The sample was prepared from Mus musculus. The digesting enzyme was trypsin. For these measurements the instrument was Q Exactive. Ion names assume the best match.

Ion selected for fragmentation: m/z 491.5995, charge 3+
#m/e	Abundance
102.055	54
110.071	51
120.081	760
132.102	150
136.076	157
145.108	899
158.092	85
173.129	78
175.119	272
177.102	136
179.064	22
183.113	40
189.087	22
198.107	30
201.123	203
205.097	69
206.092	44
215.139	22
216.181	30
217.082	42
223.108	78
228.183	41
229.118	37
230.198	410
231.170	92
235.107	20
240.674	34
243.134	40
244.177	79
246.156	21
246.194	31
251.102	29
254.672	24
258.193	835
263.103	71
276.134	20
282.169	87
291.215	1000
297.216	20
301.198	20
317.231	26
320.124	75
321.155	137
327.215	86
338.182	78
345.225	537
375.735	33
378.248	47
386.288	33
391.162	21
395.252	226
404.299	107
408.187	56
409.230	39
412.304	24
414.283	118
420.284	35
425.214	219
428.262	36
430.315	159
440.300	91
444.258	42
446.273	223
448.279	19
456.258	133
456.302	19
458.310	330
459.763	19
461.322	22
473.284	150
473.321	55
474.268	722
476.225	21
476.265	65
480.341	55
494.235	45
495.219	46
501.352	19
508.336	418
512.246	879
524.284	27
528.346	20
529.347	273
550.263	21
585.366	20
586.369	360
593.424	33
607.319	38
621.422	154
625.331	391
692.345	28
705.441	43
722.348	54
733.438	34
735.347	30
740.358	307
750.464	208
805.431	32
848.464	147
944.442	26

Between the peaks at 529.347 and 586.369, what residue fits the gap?
Here the gap is 57.022, a match for glycine (G) with its residue mass of 57.021.

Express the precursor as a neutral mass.
The expression (m/z − 1.00728) × 3 evaluates to 1471.777 Da.

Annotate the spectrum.
* 175.12 = y1
* 338.18 = y2
* 425.21 = y3
* 512.25 = y4
* 625.33 = y5
* 740.36 = y6
* 944.44 = y8
* 244.18 = b1
* 345.23 = b2
* 458.31 = b3
* 529.35 = b4
* 586.37 = b5
* 733.44 = b6
* 848.46 = b7
* 158.09 = y1-NH3
* 321.16 = y2-NH3
* 408.19 = y3-NH3
* 494.24 = y4-H2O
* 495.22 = y4-NH3
* 607.32 = y5-H2O
* 722.35 = y6-H2O
* 327.22 = b2-H2O
* 440.30 = b3-H2O
* 216.18 = a1
* 317.23 = a2
* 430.32 = a3
* 501.35 = a4
* 705.44 = a6
* 173.13 = internal LS-CO
* 177.10 = internal GF-CO
* 183.11 = internal LS-H2O
* 201.12 = internal LS
* 205.10 = internal GF
* 215.14 = internal TI
* 223.11 = internal SY-CO
* 229.12 = internal DL
* 235.11 = internal FD-CO
* 251.10 = internal SY
* 263.10 = internal FD
* 276.13 = internal AGF
* 320.12 = internal GFD
* 391.16 = internal AGFD
* 120.08 = imm(F)
* 136.08 = imm(Y)
* 145.11 = cleaved tag

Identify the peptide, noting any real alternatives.
1. [+144.1021]-VTIAGFDLSSYR 99%

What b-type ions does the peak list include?
b1, b2, b3, b4, b5, b6 and b7.

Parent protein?
Protein-tyrosine sulfotransferase 2 (Tpst2, O88856), residues 196 to 207.

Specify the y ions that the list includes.
y1, y2, y3, y4, y5, y6 and y8.

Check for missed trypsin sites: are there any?
No.